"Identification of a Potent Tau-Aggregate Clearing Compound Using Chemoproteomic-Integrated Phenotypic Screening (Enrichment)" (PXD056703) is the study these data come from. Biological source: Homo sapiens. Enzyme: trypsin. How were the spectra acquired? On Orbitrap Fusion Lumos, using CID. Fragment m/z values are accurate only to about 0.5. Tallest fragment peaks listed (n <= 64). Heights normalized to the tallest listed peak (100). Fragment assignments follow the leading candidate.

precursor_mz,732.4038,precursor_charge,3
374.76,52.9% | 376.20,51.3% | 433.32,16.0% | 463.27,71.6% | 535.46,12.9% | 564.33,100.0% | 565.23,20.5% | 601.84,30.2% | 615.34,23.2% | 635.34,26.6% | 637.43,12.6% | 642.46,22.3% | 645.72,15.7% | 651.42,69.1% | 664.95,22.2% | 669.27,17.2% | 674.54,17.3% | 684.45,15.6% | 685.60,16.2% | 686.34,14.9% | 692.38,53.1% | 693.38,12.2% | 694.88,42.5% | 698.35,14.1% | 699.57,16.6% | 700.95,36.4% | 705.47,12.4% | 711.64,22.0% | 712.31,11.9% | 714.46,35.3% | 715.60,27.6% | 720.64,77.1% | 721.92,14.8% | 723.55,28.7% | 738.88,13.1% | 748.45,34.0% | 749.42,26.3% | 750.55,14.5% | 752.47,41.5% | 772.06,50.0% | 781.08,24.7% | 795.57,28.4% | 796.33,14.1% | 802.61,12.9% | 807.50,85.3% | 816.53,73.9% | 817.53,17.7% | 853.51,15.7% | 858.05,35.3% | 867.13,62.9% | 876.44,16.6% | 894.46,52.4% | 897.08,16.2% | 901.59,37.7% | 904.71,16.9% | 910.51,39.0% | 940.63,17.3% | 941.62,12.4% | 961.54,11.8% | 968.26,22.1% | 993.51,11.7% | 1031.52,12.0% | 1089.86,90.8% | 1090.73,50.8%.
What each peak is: 376.20 [y1] | 463.27 [y2] | 564.33 [y3] | 635.34 [y4] | 692.38 [y5] | 807.50 [y6] | 894.46 [y7] | 993.51 [y8] | 698.35 [b5] | 940.63 [b7] | 601.84 [b9 2+] | 651.42 [b10 2+] | 694.88 [b11 2+] | 752.47 [b12 2+] | 781.08 [b13 2+] | 816.53 [b14 2+] | 867.13 [b15 2+] | 910.51 [b16 2+] | 876.44 [y7-H2O] | 535.46 [b8-H2O 2+] | 642.46 [b10-H2O 2+] | 565.23 [y3 iso1] | 693.38 [y5 iso1] | 941.62 [b7 iso1]
ID: SGPVK[TMT6plex]LEFDVSDGATSK[TMT6plex]
Assignment confidence: 0.99
Alternatives: n/a
Elemental formula: C91[13C]8H161N21[15N]2O32 | Mass error: +0.4 ppm | Cleavages seen: 10 of 16 | Source protein: Transforming acidic coiled-coil-containing protein 3 (TACC3, Q9Y6A5) | Location: 333-349 | Taxon: Homo sapiens | Precursor neutral mass: 2194.190 Da